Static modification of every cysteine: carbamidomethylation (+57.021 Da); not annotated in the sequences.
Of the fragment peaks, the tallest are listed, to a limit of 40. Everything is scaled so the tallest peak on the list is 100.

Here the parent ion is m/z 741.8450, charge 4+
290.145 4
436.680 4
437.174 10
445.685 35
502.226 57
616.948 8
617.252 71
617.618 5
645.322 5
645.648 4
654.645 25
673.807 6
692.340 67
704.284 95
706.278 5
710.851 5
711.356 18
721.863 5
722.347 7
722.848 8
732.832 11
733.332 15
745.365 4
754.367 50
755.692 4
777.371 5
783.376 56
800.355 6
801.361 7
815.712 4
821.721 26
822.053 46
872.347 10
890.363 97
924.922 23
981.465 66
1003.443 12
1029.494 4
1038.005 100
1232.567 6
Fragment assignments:
y2+ +DR: 290.145
y4+ +PD: 502.226
y5+ +D: 617.252
y6+ +S: 704.284
y7+ +W: 890.363
y7++: 445.685
y8+ +L: 1003.443
b16++: 924.922
b16+++: 616.948
b17++ +L: 981.465
b17+++: 654.645
b18++ +L: 1038.005
b18+++: 692.340
b19+++ +W: 754.367
b20+++ +S: 783.376
b21+++ +D: 821.721
y7-H2O+: 872.347
y7-H2O++: 436.680
y7-NH3++: 437.174
b18-NH3++: 1029.494
b21+++ 13C: 822.053
Possible peptides:
1. ALDRLQEVPHEGPMCDLLWSDPDDR (0.90)
Modified residues: only the fixed ones; Elemental formula: C126H194N36O43S2; Mass error: -1.1 ppm; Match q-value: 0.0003

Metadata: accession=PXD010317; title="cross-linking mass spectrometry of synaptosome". The sample was obtained from Mus musculus. Sample conditions: run type: fraction series; strain: C57BL/6; material: hippocampus; extract: synaptosome fraction; treatment: DSSO cross-linking; fraction: SCX fraction 17. Proteins were proteolysed with trypsin. Instrument: LTQ Orbitrap Elite (fragmentation by CID).